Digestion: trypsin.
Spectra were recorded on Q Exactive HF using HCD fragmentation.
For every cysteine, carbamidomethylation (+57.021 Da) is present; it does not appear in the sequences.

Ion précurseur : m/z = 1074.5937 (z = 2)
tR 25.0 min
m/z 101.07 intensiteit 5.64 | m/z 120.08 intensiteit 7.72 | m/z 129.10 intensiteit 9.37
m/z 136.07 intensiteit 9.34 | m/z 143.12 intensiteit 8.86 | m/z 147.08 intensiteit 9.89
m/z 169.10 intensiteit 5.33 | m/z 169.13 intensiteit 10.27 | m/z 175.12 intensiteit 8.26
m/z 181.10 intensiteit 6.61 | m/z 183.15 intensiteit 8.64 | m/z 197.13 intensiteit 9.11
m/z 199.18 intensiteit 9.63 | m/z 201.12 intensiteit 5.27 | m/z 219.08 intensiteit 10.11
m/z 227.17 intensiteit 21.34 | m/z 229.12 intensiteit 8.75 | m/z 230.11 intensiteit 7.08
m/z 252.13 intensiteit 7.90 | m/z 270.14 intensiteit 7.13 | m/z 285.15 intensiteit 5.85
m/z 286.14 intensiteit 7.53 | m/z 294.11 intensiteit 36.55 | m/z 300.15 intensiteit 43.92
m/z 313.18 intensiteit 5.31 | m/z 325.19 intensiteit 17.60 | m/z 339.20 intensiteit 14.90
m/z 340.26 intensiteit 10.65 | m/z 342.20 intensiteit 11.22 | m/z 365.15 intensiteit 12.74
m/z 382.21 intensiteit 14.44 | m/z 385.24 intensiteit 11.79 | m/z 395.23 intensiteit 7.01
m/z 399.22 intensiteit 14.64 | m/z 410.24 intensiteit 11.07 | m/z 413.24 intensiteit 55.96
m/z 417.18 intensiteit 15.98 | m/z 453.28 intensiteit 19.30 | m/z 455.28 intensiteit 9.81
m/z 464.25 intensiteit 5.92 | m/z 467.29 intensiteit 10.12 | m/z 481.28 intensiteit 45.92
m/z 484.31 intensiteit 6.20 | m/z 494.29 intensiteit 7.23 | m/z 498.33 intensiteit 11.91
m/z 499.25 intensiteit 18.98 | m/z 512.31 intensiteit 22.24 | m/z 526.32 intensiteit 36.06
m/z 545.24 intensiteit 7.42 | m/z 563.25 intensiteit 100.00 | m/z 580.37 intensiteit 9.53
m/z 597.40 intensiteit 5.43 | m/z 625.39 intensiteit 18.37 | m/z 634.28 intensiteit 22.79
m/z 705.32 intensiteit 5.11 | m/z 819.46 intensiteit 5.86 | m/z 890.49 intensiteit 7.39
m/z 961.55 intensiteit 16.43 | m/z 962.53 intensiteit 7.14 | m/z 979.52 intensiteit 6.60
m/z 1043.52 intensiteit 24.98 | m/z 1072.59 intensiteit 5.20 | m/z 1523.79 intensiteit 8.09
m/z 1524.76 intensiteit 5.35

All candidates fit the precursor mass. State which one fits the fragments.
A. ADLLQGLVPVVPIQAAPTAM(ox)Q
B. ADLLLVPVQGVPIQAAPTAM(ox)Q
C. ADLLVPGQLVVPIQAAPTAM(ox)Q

Answer: B
Series b and y, matched ions: 9 for A, 12 for B and 10 for C.

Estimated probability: 90%
Explained peaks: y1 +Q 147.08, y2 +M(ox) 294.11, y3 +A 365.15, y5 +PT 563.25, y6 +A 634.28, y7 +A 705.32, y10 +PIQ 1043.52, y15 1523.79, b3 +ADL 300.15, b4 +L 413.24, b5 +L 526.32, b6 +V 625.39, y2-CH4SO 230.11, y5-CH4SO 499.25, y5-H2O 545.24, y10-CH4SO 979.52, b4-H2O 395.23, a4 385.24, a5 498.33, a6 597.40, int(AP) 169.10, int(VP-CO) 169.13, int(VP) 197.13, int(LL-CO) 199.18, int(DL-CO) 201.12, int(AM(ox)) 219.08, int(LL) 227.17, int(DL) 229.12, int(APT-H2O) 252.13, int(APT) 270.14, int(VQG) 285.15, int(IQA) 313.18, int(PVQ) 325.19, int(PIQ) 339.20, int(LLL) 340.26, int(DLL) 342.20, int(PVQG) 382.21, int(PIQA) 410.24, int(PTAM(ox)) 417.18, int(DLLL) 455.28, int(PVQGV) 481.28, Q immonium 101.07